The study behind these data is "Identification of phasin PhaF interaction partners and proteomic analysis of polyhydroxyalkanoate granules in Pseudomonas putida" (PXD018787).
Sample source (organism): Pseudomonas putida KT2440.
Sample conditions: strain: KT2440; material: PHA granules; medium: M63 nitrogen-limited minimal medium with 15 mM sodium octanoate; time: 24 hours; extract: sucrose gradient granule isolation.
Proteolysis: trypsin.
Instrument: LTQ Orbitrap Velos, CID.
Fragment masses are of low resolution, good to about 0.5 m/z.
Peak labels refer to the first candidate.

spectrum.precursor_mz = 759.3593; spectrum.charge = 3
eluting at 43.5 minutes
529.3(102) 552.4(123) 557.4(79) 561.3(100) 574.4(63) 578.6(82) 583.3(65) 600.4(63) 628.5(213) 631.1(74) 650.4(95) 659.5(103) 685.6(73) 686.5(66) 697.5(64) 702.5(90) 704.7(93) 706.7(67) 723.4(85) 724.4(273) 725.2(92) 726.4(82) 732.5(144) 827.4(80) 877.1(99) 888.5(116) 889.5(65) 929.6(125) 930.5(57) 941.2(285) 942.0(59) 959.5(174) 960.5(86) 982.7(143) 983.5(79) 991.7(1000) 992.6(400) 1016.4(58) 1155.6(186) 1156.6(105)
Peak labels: 574.4 y5, 702.5 y6, 888.5 y7, 959.5 y8, 1155.6 y10, 578.6 y10^2, 877.1 y15^2, 941.2 y17^2, 991.7 y18^2, 561.3 b10^2, 659.5 b12^2, 557.4 y5-17, 732.5 y13-18^2, 982.7 y18-18^2, 552.4 b10-18^2, 650.4 b12-18^2, 889.5 y7+i, 960.5 y8+i, 1156.6 y10+i
Top candidate: FM(+15.99)TGADRPGD(+57.02)PVAWQENAIK
Match confidence: 20%
Other possibilities: FM(+15.99)TGAD(+57.02)RPGDPVAWQENAIK (prob. 20%); another sequence or form (prob. 60%)
The doubt is over which residue is modified.
Observed mass: 2275.056 Da